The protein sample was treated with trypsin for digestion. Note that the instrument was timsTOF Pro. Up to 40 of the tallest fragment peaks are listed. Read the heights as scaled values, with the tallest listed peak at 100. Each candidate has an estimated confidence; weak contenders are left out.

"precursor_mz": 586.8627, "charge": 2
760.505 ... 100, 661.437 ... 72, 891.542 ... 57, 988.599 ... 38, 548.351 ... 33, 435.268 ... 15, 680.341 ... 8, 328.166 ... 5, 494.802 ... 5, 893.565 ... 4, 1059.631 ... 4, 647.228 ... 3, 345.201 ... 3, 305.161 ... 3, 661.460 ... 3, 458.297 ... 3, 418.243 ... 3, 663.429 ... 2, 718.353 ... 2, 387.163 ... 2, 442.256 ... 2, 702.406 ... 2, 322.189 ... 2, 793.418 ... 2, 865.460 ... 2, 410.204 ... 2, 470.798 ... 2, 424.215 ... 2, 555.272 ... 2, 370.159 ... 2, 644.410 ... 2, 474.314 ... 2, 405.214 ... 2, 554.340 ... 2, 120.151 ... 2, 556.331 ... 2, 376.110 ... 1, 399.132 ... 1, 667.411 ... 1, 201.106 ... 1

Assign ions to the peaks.
y6 = 760.51 | y5 = 661.44 | y7 = 891.54 | y8 = 988.60 | y4 = 548.35 | y3 = 435.27 | PMV internal = 328.17 | y8++ = 494.80 | y9 = 1059.63 | y2-NH3 = 305.16 | y3-NH3 = 418.24 | y2 = 322.19 | y5-NH3 = 644.41

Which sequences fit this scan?
LAPMVIILFR
Confidence: 99%
Alternative assignments: none

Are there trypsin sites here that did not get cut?
None present.

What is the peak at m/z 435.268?
The peak at m/z 435.268 is the ion y3, which here means the last 3 residues (LFR), charge 1+.